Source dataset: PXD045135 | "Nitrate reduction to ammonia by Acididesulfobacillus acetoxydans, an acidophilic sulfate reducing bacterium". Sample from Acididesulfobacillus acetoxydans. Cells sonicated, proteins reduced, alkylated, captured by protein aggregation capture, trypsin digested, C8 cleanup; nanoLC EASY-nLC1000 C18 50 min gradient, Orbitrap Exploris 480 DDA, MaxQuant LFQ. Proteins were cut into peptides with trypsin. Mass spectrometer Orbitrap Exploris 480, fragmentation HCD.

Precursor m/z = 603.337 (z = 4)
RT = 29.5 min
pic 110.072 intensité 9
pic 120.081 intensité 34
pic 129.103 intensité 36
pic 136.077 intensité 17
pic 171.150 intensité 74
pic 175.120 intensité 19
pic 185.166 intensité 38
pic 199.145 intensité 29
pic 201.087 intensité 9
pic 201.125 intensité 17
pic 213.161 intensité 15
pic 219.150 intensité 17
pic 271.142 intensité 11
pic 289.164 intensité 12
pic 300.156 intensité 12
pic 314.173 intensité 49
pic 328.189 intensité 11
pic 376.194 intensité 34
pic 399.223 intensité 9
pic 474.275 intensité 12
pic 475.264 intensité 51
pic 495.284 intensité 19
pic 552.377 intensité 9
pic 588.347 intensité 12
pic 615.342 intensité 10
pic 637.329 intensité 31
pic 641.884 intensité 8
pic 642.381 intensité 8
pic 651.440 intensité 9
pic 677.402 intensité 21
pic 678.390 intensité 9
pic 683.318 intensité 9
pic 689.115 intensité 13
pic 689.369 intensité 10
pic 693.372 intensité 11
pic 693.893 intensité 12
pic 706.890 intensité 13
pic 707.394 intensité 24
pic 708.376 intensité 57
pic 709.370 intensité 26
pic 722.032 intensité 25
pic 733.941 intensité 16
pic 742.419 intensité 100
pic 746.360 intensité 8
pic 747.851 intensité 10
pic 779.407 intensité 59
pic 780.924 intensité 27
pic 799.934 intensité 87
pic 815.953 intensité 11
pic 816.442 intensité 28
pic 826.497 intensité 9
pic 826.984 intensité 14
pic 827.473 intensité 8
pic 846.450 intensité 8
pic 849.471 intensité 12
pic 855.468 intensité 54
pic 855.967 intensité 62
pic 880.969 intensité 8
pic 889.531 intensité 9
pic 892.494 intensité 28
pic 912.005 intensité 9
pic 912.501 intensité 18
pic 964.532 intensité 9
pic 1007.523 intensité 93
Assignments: y1 (175.120), a2 (201.125), y3 (289.164), b3 (300.156), y4 (376.194), y5 (475.264), y6 (588.347), b16-H2O++ (846.450), b16++ (855.468), b16++ isotope (855.967), b17++ (912.005), b17++ isotope (912.501)
Interpretation: EVALATSKRPELVEADIIVSGGR
Match confidence: 90%
Mods: none; Formula: C104H180N30O35; Intensity explained: 20%; Cleavages seen: 7 of 22; Source protein: Electron transfer flavoprotein subunit alpha (DEACI_0460, A0A8S0WVS4); Position in protein: 194-216; Observed mass: 2409.319 Da; Order taken from the database: E1-A3, L4-D16
Likely co-fragmented peptide: VVDLAAYVAER (2+), giving b2 (199.145), b3 (314.173), y5 (637.329), y7 (779.407), y8 (892.494), y9 (1007.523)